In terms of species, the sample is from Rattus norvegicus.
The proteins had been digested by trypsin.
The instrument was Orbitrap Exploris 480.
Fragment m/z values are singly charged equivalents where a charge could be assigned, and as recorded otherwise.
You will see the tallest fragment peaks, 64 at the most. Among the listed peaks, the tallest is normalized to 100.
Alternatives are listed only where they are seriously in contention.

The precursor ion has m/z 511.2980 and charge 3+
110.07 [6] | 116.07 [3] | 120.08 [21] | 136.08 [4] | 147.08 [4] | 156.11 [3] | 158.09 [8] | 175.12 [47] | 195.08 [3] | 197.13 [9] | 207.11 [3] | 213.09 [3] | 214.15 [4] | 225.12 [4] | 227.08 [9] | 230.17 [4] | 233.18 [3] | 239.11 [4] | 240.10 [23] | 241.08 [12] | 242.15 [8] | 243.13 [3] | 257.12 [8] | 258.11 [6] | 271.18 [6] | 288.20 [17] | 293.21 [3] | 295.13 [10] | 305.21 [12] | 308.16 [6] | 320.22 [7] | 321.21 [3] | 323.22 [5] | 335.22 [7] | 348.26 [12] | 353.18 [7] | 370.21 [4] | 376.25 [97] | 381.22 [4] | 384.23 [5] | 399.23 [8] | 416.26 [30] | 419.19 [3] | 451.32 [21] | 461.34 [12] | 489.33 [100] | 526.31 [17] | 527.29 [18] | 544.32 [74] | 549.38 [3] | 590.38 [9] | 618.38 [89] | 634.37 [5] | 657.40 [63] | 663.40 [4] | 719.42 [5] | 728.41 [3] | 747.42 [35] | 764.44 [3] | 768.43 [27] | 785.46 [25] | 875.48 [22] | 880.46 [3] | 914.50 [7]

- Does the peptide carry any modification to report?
  Yes; a TMTpro tag on the N-terminus.

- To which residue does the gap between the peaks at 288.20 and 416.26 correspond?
  Subtraction gives 128.06, which matches the residue mass of glutamine (Q) (128.06).

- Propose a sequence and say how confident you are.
  1. (+304.21)-ALEEQLQQIR (very high, 99%)

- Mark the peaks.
  489.33,b2
376.25,b1
618.38,b3
544.32,y4
657.40,y5
175.12,y1
747.42,b4
416.26,y3
768.43,y6-NH3
785.46,y6
240.10,internal EQ-H2O
875.48,b5
527.29,y4-NH3
288.20,y2
526.31,y4-H2O
461.34,a2
305.21,tag ion
348.26,a1
590.38,a3
399.23,y3-NH3
242.15,internal QL
158.09,y1-NH3
257.12,internal QQ
914.50,y7
258.11,internal EQ
271.18,y2-NH3
719.42,a4
214.15,internal QL-CO
370.21,internal QLQ
225.12,internal LE-H2O
243.13,internal LE